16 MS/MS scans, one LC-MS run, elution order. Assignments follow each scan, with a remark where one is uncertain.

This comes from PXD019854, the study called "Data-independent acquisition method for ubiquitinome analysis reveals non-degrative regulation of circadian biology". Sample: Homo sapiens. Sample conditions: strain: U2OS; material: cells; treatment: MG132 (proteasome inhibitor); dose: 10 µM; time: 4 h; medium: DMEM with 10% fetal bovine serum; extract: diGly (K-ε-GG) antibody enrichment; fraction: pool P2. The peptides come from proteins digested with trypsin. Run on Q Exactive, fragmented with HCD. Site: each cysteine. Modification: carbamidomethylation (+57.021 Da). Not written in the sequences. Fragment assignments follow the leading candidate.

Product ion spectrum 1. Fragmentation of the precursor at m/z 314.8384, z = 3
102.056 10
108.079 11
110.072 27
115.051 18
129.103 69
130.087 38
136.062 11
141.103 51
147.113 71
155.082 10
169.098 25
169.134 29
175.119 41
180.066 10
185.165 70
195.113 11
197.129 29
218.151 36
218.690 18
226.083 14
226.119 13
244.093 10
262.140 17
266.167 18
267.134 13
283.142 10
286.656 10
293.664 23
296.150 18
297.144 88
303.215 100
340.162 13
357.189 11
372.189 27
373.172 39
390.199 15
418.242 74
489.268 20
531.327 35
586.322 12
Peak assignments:
147.113	y1
262.140	y2
390.199	y3
489.268	y4
586.322	y5
293.664	y5++
357.189	b2
129.103	y1-H2O
130.087	y1-NH3
372.189	y3-H2O
373.172	y3-NH3
340.162	b2-NH3
Shortlist:
  K[+114.0429]NPVQDK [0.95]
Intensity explained: 30%

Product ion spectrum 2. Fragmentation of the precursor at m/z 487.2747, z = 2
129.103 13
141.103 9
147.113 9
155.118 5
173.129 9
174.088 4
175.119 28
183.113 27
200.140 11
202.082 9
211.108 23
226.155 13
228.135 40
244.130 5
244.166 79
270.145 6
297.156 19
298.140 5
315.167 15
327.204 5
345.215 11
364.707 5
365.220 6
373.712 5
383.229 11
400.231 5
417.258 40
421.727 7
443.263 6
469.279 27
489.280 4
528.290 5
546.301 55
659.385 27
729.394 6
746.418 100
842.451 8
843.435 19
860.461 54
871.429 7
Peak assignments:
175.119	y1
417.258	y2
546.301	y3
659.385	y4
746.418	y5
373.712	y5++
860.461	y6
228.135	b2
315.167	b3
400.231	y2-NH3
528.290	y3-H2O
729.394	y5-NH3
364.707	y5-H2O++
842.451	y6-H2O
843.435	y6-NH3
421.727	y6-H2O++
211.108	b2-NH3
297.156	b3-H2O
298.140	b3-NH3
200.140	a2
174.088	internal-NS-CO
202.082	internal-NS
Shortlist:
  INSIEK[+114.0429]R [0.98]
Intensity explained: 66%

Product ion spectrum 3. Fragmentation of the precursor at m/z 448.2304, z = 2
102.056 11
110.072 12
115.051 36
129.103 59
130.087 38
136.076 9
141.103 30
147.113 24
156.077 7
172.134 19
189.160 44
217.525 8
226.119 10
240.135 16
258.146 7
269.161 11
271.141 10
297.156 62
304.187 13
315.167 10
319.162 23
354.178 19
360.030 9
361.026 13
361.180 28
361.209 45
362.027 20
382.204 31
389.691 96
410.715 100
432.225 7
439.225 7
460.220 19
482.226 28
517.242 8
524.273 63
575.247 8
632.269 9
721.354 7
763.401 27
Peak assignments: -
Shortlist: none found

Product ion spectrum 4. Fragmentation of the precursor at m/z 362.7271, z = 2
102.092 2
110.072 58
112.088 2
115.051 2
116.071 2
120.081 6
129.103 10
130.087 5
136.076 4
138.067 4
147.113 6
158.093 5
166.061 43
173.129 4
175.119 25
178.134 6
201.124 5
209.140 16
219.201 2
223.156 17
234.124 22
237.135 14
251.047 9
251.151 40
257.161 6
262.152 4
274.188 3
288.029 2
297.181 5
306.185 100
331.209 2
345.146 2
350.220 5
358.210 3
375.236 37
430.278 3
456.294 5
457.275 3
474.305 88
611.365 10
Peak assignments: -
Shortlist: no peptide assigned

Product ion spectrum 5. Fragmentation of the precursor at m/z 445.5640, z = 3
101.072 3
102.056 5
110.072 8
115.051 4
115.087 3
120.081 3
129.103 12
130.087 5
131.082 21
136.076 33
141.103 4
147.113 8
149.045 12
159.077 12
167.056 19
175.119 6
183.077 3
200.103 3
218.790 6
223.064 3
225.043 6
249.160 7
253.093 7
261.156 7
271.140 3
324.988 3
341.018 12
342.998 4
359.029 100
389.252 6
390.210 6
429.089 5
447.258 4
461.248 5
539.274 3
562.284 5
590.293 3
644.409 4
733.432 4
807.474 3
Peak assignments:
147.113	y1
261.156	y2
131.082	y2++
447.258	y4
562.284	y5
539.274	y8++
159.077	b2
129.103	y1-H2O
130.087	y1-NH3
Shortlist:
  SAVCK[+114.0429]LDSVNK [0.90]
Intensity explained: 21%

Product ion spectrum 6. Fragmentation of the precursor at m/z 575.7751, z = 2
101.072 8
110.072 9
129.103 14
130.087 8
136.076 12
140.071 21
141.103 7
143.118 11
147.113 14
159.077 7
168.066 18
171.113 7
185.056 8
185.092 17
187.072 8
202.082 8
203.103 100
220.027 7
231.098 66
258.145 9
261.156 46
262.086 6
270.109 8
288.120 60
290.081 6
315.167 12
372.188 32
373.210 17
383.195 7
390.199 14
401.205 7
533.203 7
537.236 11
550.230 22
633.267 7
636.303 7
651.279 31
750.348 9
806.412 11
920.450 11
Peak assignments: -
Shortlist: no reliable match

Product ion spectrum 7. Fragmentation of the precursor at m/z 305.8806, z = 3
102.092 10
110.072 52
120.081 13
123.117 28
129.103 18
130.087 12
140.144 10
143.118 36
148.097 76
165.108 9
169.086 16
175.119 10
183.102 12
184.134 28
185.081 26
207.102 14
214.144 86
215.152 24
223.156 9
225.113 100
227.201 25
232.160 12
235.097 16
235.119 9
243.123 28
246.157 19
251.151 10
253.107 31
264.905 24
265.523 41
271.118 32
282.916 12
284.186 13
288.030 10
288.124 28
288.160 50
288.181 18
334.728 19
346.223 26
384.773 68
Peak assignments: -
Shortlist: unassigned

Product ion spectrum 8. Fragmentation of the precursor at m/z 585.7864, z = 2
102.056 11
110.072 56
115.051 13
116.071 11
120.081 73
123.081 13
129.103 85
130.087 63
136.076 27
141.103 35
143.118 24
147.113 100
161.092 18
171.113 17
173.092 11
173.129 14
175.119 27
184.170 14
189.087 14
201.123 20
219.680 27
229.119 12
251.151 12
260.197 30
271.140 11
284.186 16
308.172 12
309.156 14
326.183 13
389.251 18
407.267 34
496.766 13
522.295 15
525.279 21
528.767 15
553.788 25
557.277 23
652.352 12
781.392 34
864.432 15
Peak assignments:
147.113	y1
260.197	y2
407.267	y3
522.295	y4
781.392	y6
129.103	y1-H2O
130.087	y1-NH3
864.432	y7-CH4SO
326.183	b2-CH4SO
553.788	precursor-CH4SO++
120.081	imm(F)
Shortlist:
  K[+114.0429]M[+15.9949]CVDFLK [0.90]
Intensity explained: 48%

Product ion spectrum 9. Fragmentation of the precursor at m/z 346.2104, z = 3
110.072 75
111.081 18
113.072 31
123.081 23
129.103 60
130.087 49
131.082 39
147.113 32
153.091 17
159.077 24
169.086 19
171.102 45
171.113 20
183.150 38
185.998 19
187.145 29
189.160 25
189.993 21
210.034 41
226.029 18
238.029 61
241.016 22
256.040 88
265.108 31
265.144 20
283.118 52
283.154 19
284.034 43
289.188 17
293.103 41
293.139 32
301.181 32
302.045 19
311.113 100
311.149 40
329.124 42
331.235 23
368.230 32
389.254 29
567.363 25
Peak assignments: -
Shortlist: none found

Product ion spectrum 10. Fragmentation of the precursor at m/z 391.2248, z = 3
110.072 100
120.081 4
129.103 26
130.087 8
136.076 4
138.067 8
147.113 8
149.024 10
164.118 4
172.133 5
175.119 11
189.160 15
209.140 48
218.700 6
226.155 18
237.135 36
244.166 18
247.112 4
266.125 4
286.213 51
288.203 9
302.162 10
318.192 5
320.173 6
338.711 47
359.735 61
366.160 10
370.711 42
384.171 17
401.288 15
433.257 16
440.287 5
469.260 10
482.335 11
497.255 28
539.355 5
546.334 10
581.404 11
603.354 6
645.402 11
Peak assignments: -
Shortlist: no confident match

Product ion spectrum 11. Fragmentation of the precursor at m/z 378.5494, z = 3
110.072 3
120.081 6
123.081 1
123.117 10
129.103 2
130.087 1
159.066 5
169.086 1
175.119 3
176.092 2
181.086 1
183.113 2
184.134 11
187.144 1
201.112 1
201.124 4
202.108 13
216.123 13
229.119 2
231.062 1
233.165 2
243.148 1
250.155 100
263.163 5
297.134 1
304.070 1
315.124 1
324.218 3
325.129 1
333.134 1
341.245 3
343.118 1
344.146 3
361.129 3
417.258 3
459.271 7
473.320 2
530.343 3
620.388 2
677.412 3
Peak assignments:
175.119	y1
417.258	y2
530.343	y3
677.412	y4
229.119	b2
344.146	b3
201.124	a2
120.081	imm(F)
Shortlist:
  LDDLFLK[+114.0429]R [0.90]
Intensity explained: 12%

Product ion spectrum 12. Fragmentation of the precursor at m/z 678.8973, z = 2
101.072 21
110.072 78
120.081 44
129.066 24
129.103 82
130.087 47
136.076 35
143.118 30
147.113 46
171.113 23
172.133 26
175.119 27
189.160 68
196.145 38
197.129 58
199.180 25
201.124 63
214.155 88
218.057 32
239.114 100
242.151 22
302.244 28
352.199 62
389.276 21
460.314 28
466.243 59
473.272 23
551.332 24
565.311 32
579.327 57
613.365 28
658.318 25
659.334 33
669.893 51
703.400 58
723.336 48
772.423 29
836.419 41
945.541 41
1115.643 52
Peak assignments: -
Shortlist: not identified

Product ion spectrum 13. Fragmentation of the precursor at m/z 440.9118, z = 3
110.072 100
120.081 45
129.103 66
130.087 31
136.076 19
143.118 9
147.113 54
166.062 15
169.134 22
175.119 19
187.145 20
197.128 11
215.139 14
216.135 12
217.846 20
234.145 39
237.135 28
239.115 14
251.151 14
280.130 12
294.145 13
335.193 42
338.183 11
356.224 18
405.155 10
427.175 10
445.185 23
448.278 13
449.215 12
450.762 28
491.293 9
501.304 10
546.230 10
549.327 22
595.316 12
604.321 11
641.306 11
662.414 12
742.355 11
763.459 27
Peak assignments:
147.113	y1
294.145	y2
763.459	y5
215.139	b2
445.185	b4
129.103	y1-H2O
130.087	y1-NH3
197.128	b2-H2O
427.175	b4-H2O
187.145	a2
Shortlist:
  TIDDLKK[+114.0429]VM[+15.9949]K [0.45]
  TIDDLK[+114.0429]KVM[+15.9949]K [0.30]
  something else [0.25]
These differ only in where the modification sits.

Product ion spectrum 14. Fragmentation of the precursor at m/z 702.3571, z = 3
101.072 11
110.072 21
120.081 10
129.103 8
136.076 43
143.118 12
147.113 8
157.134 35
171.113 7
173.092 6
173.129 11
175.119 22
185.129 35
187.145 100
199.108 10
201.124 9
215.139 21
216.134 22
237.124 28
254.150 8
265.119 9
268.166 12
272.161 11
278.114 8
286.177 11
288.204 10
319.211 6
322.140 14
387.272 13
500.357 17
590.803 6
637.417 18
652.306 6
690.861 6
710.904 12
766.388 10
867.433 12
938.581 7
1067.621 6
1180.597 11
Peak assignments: -
Shortlist: unknown

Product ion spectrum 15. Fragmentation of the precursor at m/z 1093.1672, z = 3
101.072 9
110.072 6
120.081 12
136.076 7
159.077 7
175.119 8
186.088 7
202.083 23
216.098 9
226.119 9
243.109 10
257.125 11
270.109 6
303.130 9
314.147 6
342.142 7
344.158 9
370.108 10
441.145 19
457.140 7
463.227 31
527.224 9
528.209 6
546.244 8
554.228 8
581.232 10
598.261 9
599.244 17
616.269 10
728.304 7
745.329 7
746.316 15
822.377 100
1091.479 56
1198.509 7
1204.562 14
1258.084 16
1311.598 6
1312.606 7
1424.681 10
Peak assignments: -
Shortlist: no peptide assigned

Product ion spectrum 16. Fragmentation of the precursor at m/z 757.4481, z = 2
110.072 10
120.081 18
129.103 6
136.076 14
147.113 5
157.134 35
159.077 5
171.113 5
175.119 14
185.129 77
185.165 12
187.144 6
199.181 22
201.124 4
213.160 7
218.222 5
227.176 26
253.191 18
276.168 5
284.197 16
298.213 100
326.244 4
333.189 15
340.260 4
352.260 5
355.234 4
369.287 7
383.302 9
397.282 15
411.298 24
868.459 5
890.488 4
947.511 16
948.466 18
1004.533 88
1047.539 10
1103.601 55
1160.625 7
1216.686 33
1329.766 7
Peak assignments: -
Shortlist: unassigned